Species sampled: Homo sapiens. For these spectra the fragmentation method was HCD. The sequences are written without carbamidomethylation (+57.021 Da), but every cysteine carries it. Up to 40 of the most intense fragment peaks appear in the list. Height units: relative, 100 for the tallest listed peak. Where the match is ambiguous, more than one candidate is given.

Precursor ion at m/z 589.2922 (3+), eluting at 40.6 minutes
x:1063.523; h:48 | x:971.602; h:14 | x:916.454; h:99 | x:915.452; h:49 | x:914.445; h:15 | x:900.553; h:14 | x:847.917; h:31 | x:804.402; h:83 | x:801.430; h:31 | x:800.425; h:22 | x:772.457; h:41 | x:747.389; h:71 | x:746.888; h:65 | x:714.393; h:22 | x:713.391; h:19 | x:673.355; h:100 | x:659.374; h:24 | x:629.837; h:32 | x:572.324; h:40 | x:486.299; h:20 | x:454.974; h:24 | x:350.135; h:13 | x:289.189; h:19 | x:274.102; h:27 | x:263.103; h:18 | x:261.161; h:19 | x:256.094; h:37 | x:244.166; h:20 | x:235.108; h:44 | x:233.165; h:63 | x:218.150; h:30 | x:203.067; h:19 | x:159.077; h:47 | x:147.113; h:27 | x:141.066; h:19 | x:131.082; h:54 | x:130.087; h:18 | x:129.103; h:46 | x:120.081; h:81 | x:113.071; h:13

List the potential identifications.
ASDFSDGDAKLEQLAAK, 0.99

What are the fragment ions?
  673.36 y(13)²⁺
  804.40 y(15)²⁺
  120.08 immonium F
  747.39 y(14)²⁺ isotope
  746.89 y(14)²⁺
  131.08 a(2)
  159.08 b(2)
  129.10 y(1)-H2O
  235.11 int(FS)
  772.46 y(7)
  572.32 y(11)²⁺
  256.09 b(3)-H2O
  629.84 y(12)²⁺
  847.92 y(16)²⁺
  218.15 y(2)
  147.11 y(1)
  274.10 b(3)
  659.37 y(6)
  486.30 y(9)²⁺
  141.07 b(2)-H2O
  203.07 int(SD)
  289.19 y(3)
  263.10 int(DF)
  130.09 y(1)-NH3
  900.55 y(8)
  350.14 int(SDF)

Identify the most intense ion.
m/z 673.355 is assigned as y(13)²⁺, that is, the last 13 residues (SDGDAKLEQLAAK), charge 2+.

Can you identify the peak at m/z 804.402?
That peak, m/z 804.402, is y(15)²⁺: the last 15 residues (DFSDGDAKLEQLAAK), charge 2+.